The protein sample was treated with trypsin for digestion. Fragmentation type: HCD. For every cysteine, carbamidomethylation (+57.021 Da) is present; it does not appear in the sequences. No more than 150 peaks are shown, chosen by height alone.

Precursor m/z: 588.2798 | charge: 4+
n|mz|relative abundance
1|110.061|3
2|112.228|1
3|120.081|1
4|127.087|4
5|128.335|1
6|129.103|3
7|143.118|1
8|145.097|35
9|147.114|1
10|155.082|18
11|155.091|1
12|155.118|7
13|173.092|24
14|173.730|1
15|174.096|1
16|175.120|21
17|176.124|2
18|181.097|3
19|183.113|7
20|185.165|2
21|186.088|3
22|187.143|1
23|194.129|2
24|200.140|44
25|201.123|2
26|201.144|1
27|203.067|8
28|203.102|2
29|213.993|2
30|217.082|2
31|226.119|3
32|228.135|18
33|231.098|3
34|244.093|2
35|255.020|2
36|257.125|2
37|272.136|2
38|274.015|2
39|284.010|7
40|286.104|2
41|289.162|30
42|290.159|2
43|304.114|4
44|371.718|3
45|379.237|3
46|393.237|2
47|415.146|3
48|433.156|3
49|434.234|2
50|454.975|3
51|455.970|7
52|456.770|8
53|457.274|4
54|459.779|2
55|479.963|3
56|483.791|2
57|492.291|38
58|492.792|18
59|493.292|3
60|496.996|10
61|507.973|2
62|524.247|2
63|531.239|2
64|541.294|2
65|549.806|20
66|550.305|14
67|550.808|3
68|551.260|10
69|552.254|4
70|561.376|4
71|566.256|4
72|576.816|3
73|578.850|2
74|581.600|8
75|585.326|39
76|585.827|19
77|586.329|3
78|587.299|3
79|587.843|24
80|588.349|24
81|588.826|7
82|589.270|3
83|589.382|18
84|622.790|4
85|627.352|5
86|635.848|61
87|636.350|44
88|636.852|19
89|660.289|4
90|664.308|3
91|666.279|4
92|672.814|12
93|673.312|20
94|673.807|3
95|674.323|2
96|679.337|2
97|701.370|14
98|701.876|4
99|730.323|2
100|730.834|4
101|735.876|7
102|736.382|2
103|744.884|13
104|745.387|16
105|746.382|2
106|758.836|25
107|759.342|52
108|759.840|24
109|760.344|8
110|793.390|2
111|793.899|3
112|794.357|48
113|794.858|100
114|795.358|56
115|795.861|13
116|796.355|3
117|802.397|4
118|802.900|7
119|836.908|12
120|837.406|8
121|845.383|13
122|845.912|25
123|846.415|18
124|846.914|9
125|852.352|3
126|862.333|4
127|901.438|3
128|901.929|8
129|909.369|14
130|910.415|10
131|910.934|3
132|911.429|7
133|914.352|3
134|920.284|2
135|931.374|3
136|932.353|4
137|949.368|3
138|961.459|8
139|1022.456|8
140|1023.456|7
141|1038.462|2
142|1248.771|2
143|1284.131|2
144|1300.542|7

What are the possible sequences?
NLSDTESDSMTADAGLPKRADR
How sure: 99%

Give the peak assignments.
175.12 [y1], 176.12 [y1+i], 181.10 [y3^2], 200.14 [a2], 201.14 [a2+i], 228.14 [b2], 244.09 [internal DAG], 272.14 [y2-H2O], 286.10 [internal SDT-H2O], 304.11 [internal SDT], 371.72 [y6^2], 433.16 [internal SDTE], 456.77 [y8^2], 457.27 [y8^2+i], 492.29 [y9^2], 492.79 [y9^2+i], 493.29 [y9^2+2i], 531.24 [b5], 541.29 [y10-NH3^2], 549.81 [y10^2], 550.31 [y10^2+i], 550.81 [y10^2+2i], 576.82 [y11-NH3^2], 585.33 [y11^2], 585.83 [y11^2+i], 586.33 [y11^2+2i], 635.85 [y12^2], 636.35 [y12^2+i], 636.85 [y12^2+2i], 660.29 [b6], 701.37 [y13^2], 701.88 [y13^2+i], 735.88 [y14-H2O^2], 736.38 [y14-H2O^2+i], 744.88 [y14^2], 745.39 [y14^2+i], 793.39 [y15-H2O^2], 793.90 [y15-NH3^2], 802.40 [y15^2], 802.90 [y15^2+i], 836.91 [y16-H2O^2], 837.41 [y16-H2O^2+i], 845.91 [y16^2], 846.42 [y16^2+i], 846.91 [y16^2+2i], 862.33 [b8], 901.44 [y17-H2O^2], 901.93 [y17-NH3^2], 931.37 [b9-H2O], 932.35 [b9-NH3], 949.37 [b9], 1022.46 [b20-NH3^2]